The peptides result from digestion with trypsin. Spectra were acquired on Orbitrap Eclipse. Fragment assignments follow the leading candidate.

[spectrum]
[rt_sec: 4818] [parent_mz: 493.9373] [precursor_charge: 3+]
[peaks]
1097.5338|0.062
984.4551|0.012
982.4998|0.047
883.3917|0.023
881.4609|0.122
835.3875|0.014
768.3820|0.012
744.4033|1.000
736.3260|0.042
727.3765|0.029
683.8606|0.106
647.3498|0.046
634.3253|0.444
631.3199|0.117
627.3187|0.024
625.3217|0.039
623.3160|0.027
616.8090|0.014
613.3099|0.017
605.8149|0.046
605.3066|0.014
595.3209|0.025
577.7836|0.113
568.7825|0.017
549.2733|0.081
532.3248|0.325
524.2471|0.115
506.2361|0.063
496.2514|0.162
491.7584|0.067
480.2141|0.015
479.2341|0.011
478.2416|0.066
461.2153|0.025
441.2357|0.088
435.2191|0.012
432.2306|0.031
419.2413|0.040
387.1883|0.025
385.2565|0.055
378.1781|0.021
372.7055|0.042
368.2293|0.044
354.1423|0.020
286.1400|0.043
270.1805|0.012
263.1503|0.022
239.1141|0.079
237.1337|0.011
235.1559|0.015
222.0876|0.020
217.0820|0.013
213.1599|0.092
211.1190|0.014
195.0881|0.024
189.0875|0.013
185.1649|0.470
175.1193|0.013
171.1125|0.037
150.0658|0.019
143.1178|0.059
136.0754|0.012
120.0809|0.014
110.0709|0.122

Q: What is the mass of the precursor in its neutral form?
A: First m/z − 1.00728, then × 3: 1478.790 Da.

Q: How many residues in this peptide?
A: Residues: 13.

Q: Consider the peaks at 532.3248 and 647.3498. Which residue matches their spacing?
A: The gap amounts to 115.0250; the matching residue is aspartate (D) at residue mass 115.0269.

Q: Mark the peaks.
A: 110.0709 immonium H, 120.0809 immonium F, 143.1178 internal GL-CO, 171.1125 internal GL, 185.1649 a(2), 189.0875 internal DT-CO, 211.1190 internal TH-CO, 213.1599 b(2), 217.0820 internal DT, 239.1141 internal TH, 270.1805 b(3), 286.1400 internal GLD, 354.1423 internal DTH, 368.2293 y(3)-NH3, 372.7055 y(6)++, 385.2565 y(3), 387.1883 internal GLDT, 432.2306 y(7)-H2O++, 441.2357 y(7)++, 491.7584 y(8)++, 532.3248 y(4), 549.2733 y(9)++, 605.8149 y(10)++, 613.3099 internal PDFPR, 625.3217 y(11)-H2O++, 634.3253 y(11)++, 647.3498 y(5), 683.8606 y(12)++, 727.3765 y(6)-NH3, 744.4033 y(6), 881.4609 y(7), 1097.5338 y(9)

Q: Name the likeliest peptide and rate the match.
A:
1. LVGLDTHPDFPRL	99%

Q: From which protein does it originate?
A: Exonuclease 1 (TGME49_212250, S8G5D9), residues 755 to 767.

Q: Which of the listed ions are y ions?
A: y3, y4, y5, y6, y7, y8, y9, y10, y11 and y12.

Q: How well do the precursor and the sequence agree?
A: From the calculated m/z, 493.9367, an error of +1.3 ppm follows.

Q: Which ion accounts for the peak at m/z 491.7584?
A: The ion at m/z 491.7584 is y(8)++, corresponding to the last 8 residues (THPDFPRL), charge 2+.